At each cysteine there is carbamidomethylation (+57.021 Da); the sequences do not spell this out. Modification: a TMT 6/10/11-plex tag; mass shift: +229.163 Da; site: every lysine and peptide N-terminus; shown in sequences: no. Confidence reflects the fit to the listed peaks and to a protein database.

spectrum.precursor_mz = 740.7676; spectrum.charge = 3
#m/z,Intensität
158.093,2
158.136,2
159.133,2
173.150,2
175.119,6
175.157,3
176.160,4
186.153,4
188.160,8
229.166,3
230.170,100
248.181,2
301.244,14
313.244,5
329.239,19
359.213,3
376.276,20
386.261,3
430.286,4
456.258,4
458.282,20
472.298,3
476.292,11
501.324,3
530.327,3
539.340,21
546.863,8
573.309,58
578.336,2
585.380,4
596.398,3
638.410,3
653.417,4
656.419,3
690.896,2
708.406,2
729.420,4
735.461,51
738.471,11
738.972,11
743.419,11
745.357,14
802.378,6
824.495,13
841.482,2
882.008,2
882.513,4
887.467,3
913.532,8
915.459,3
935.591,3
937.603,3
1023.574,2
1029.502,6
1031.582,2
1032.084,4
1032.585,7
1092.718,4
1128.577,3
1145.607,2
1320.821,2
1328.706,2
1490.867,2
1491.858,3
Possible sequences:
1) VEN(+0.98)GDGINVKPVYK, likely
2) VEN(+0.98)GDGLNVKPVYK, unlikely
The I/L forms fit the peaks equally well.
Neutral mass: 2219.281 Da
Peak assignments, assuming the first:
| m/z | ion |
|---|---|
| 230.170 | cleaved tag |
| 301.244 | a1 |
| 329.239 | b1 |
| 376.276 | y1 |
| 430.286 | a2 |
| 458.282 | b2 |
| 539.340 | y2 |
| 546.863 | y5++ |
| 573.309 | b3 |
| 596.398 | y6++ |
| 638.410 | y3 |
| 653.417 | y7++ |
| 735.461 | y4 |
| 738.471 | y9++ |
| 738.972 | y9++ iso1 |
| 743.419 | b10++ |
| 745.357 | b5 |
| 802.378 | b6 |
| 824.495 | y11++ |
| 841.482 | b12++ |
| 882.008 | y12++ |
| 882.513 | y12++ iso1 |
| 887.467 | a7 |
| 915.459 | b7 |
| 1029.502 | b8 |
| 1092.718 | y5 |
| 1128.577 | b9 |

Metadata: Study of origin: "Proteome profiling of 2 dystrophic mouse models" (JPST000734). Sample organism: Mus musculus. Experimental condition: strain: C57BL/6 background; material: tibialis anterior muscle; health: mixed: healthy and Duchenne muscular dystrophy models; time: 80 weeks of age; multiplexed genotypes: wild type, mdx, mdx52 (3 mice each); fraction: IEF fraction 45. Digestion: trypsin. Fragmentation was carried out by HCD, with Q Exactive as the instrument.